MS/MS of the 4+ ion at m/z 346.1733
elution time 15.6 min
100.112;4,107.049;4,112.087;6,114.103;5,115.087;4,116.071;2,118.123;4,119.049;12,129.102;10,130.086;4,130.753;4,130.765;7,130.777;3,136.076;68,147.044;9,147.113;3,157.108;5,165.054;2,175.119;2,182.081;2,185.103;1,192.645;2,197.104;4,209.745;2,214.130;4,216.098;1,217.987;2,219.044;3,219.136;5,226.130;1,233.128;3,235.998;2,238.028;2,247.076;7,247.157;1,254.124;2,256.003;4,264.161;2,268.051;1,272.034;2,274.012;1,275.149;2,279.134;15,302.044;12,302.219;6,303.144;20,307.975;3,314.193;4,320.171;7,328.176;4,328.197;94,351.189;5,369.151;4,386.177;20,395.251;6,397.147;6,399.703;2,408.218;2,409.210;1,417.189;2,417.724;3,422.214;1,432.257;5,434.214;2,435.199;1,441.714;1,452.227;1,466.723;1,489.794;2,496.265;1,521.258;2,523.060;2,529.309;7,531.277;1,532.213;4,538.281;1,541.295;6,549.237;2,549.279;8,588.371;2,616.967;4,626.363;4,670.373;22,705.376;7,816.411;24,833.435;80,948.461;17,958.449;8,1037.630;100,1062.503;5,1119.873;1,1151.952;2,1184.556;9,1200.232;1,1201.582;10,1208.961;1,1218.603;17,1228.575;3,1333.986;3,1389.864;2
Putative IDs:
1) YRNDQRNRPY [0.99]
PTMs: none | Elemental formula: C58H88N22O18 | Intensity explained: 39% | Source protein: TATA-binding protein-associated factor 2N (TAF15, Q92804) | Location: 583-592 | Organism: Homo sapiens | Measured neutral mass: 1380.664 Da
Assigned peaks: 112.087 -> immonium R-17 | 136.076 -> immonium Y | 182.081 -> y1 | 279.134 -> y2 | 303.144 -> b2-17 | 320.171 -> b2 | 386.177 -> RND internal | 417.189 -> b3-17 | 434.214 -> b3 | 532.213 -> b4-17 | 549.237 -> b4 | 549.279 -> y4 | 705.376 -> y5 | 816.411 -> y6-17 | 833.435 -> y6 | 948.461 -> y7 | 1062.503 -> y8 | 1201.582 -> y9-17 | 1218.603 -> y9

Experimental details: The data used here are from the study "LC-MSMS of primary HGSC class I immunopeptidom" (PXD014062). The sample was sourced from Homo sapiens. Tumor homogenized in CHAPS lysis buffer; MHC class I peptides immunoprecipitated with W6/32 antibody beads, dried; nano-LC C18 56-min gradient on Q Exactive HF, data-dependent top-20 MS/MS. No protease was used to prepare these peptides. The measurements were made on Q Exactive HF.